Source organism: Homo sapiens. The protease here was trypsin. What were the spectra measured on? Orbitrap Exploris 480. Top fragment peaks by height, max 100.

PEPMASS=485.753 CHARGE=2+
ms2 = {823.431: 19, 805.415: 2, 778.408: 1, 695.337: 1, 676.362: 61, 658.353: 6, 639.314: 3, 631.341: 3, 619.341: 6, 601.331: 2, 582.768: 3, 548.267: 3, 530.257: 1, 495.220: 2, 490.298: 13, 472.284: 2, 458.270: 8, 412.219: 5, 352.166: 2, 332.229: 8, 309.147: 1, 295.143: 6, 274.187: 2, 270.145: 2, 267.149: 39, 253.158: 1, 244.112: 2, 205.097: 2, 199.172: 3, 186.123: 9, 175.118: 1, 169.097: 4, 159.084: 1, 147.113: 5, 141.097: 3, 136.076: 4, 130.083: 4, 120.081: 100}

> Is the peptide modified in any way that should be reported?
Yes, it is modified: carbamidomethylation on K7.

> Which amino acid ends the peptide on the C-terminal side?
Lysine [K].

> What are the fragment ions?
147.11 is y(1), 332.23 is y(2), 490.30 is y(4), 619.34 is y(5), 676.36 is y(6), 823.43 is y(7), 412.22 is y(7)^2, 295.14 is b(2), 352.17 is b(3), 472.28 is y(4)-H2O, 601.33 is y(5)-H2O, 658.35 is y(6)-H2O, 805.42 is y(7)-H2O, 267.15 is a(2), 205.10 is int. FG, 120.08 is imm. F

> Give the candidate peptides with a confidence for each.
FFGEGTK[+57.0215]K (confidence 0.90)